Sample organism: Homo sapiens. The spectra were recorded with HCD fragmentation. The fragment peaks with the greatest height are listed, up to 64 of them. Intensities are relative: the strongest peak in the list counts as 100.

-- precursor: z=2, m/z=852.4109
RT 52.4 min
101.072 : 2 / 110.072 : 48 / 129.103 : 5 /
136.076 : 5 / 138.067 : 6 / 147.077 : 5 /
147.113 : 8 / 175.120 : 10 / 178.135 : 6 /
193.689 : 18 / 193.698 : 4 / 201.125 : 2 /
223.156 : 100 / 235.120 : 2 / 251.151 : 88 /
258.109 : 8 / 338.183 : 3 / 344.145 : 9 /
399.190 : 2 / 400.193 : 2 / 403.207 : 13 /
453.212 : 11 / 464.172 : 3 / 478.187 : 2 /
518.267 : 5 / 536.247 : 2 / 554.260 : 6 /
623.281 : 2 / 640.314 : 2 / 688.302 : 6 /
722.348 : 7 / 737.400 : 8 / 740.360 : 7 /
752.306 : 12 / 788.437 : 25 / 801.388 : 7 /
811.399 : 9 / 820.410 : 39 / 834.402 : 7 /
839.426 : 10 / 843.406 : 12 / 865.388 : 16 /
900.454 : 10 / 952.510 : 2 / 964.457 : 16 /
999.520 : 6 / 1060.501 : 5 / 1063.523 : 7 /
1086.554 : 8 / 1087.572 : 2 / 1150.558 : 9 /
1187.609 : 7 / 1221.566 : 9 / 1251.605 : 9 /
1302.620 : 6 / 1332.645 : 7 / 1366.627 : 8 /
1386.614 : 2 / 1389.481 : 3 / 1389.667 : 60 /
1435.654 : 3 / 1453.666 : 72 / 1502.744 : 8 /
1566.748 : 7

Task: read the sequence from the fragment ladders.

Converting the precursor at m/z 852.4109 (2+) to neutral mass gives 1702.807 Da.

We read the y series from the C-terminus, starting from water plus a proton (19.018):
y1 175.120: +156.102 = R
y3 403.207: +228.087 = perhaps M + P, or N + N (order unknown)
y? 752.306: +349.099 = a gap of unknown composition
y? 865.388: +113.082 = L/I
y? 964.457: +99.069 = V
y? 1063.523: +99.066 = V
y? 1150.558: +87.035 = S
y? 1251.605: +101.047 = T
y? 1366.627: +115.022 = D
y? 1453.666: +87.039 = S
y? 1566.748: +113.082 = L/I
Spacing between the final y ion and MH+: 137.07 = H

b ions: N-terminus first, starting mass one proton (1.007):
b2 251.151: +250.144 = perhaps H + L/I (order unknown)
b3 338.183: +87.032 = S
b4 453.212: +115.029 = D
b5 554.260: +101.048 = T
b7 740.360: +186.100 = perhaps S + V (order unknown)
b8 839.426: +99.066 = V
b9 952.510: +113.084 = L/I

Partial sequence: HLSDTSVVL<gap 349.099><gap 228.087>R. Mass does not tell L from I, so L stands for either.

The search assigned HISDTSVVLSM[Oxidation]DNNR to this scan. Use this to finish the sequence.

SM[Oxidation]D accounts for the 349.099 gap (calc. 349.094).
NN accounts for the 228.087 gap (calc. 228.086).
Whole peptide: calculated 1702.794 Da, measured 1702.807.

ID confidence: 99%
Fragment matches: 223.156 = a2+, 251.151 = b2+, 1453.666 = y13+, 1389.667 = y13-CH4SO+, 110.072 = imm(H), 820.410 = prec-CH4SO++, 865.388 = y7+, 964.457 = y8+, 403.207 = y3+, 843.406 = prec-H2O++, 752.306 = y6+, 453.212 = b4+, 839.426 = b8+, 175.120 = y1+, 900.454 = y8-CH4SO+, 1251.605 = y11+, 1150.558 = y10+, 1086.554 = y10-CH4SO+, 1502.744 = y14-CH4SO+, 1366.627 = y12+, 722.348 = b7-H2O+, 1187.609 = y11-CH4SO+, 1063.523 = y9+, 1566.748 = y14+, 801.388 = y7-CH4SO+, 740.360 = b7+, 999.520 = y9-CH4SO+, 688.302 = y6-CH4SO+, 554.260 = b5+, 338.183 = b3+, 1435.654 = y13-H2O+, 623.281 = b6-H2O+, 952.510 = b9+, 536.247 = b5-H2O+, 201.125 = internal-IS